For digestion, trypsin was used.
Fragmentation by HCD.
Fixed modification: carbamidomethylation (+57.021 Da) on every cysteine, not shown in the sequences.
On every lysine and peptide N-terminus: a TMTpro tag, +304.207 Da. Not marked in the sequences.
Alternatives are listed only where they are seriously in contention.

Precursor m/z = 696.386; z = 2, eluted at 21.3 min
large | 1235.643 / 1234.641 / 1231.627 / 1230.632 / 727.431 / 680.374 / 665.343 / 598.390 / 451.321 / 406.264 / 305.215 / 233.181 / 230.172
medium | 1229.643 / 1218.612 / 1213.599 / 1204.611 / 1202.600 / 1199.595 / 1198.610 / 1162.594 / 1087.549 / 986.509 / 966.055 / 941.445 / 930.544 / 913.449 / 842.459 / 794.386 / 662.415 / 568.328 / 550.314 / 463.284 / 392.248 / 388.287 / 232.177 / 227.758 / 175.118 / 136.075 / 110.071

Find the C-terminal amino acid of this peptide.
That is lysine (K).

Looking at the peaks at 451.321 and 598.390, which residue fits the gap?
The separation is 147.069, consistent with phenylalanine (F) at residue mass 147.068.

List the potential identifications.
TGSN(deam)EFK
Match confidence: 0.99

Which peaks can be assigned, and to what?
{"b4": 665.343, "y1": 451.321, "y3": 727.431, "intact tag": 305.215, "y2": 598.390, "b1": 406.264, "b5": 794.386, "y4": 842.459, "y6": 986.509, "b3": 550.314, "b6": 941.445, "b2": 463.284}